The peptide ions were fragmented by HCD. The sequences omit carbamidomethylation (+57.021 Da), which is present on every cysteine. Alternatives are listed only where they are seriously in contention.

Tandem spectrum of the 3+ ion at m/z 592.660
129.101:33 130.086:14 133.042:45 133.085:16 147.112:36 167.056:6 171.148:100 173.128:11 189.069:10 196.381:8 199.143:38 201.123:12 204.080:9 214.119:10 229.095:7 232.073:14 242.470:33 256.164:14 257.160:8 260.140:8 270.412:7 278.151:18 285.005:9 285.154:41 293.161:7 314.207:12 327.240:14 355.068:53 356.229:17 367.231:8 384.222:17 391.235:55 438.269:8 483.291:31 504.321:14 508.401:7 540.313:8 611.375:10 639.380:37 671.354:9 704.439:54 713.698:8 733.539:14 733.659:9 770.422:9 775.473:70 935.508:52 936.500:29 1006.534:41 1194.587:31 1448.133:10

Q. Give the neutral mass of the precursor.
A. 1774.958 Da, found by subtracting 1.00728 from the m/z and multiplying the difference by 3.

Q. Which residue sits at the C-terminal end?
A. Lysine, i.e. K.

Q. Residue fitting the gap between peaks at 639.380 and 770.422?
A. That is a gap of 131.042, so it matches methionine (M) (residue mass 131.040).

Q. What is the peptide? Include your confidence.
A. VVGVGAVGMACAISILMK (0.99)

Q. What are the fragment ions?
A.
129.101,y1-H2O
130.086,y1-NH3
133.042,Imm-C(cam)
147.112,y1
171.148,a2
173.128,int(IS-CO)
189.069,int(GM)
199.143,b2
201.123,int(IS)
204.080,int(AC-CO)
214.119,int(GVG)
232.073,int(AC)
256.164,b3
260.140,y2-H2O
278.151,y2
285.154,int(GVGA)
314.207,int(ISI)
391.235,y3
483.291,b6
504.321,y4
639.380,b8
704.439,y6
770.422,b9
775.473,y7
935.508,y8
1006.534,y9
1194.587,y11

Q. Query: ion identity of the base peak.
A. The peak at m/z 171.148 is the ion a2, which here means the first 2 residues (VV), charge 1+, minus CO.

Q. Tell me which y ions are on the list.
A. y1, y2, y3, y4, y6, y7, y8, y9 and y11.

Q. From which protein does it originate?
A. L-lactate dehydrogenase A chain (LDHA, P00338), residues 25 to 42.

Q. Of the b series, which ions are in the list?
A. b2, b3, b6, b8 and b9.